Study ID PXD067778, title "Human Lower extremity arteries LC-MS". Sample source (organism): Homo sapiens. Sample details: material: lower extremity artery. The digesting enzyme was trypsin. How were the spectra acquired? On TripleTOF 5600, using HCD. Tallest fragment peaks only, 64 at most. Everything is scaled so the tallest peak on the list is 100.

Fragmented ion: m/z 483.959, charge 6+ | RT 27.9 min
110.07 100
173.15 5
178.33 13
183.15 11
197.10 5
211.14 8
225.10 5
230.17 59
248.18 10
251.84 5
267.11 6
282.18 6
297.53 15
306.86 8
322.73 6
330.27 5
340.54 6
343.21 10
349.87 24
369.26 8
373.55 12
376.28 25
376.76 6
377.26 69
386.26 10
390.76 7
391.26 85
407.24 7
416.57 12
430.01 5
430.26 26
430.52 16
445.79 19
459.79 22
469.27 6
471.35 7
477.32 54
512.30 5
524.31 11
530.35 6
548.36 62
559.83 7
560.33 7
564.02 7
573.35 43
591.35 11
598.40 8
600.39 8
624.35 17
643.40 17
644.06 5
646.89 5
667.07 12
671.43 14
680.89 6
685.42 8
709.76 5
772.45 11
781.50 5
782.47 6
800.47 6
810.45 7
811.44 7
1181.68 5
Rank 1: [TMT6plex]-K[TMT6plex]GHHEAEIK[TMT6plex]PLAQSHATK[TMT6plex], moderate; else [TMT6plex]-K[TMT6plex]GHHEAELK[TMT6plex]PLAQSHATK[TMT6plex], very weak
Marked peaks (top candidate):
mz,ion
110.07,imm(H)
183.15,int(PL-CO)
197.10,int(SH-CO)
211.14,int(PL)
225.10,int(SH)
230.17,whole tag
267.11,int(HE)
282.18,int(PLA)
306.86,b4+++
322.73,b2++
343.21,y4++
349.87,b5+++
373.55,b6+++
376.28,y1
391.26,b3++
416.57,b7+++
459.79,b4++
471.35,int(IK[TMT6plex])
477.32,y2
524.31,b5++
530.35,y3-H2O
548.36,y3
559.83,b6++
560.33,b6++ 13C
573.35,b9+++
591.35,y9++
600.39,int(EIK[TMT6plex])
624.35,b7++
643.40,b11+++
667.07,b12+++
671.43,int(AEIK[TMT6plex])
680.89,b8++
685.42,y4
709.76,b13+++
772.45,y5
781.50,b3
1181.68,y9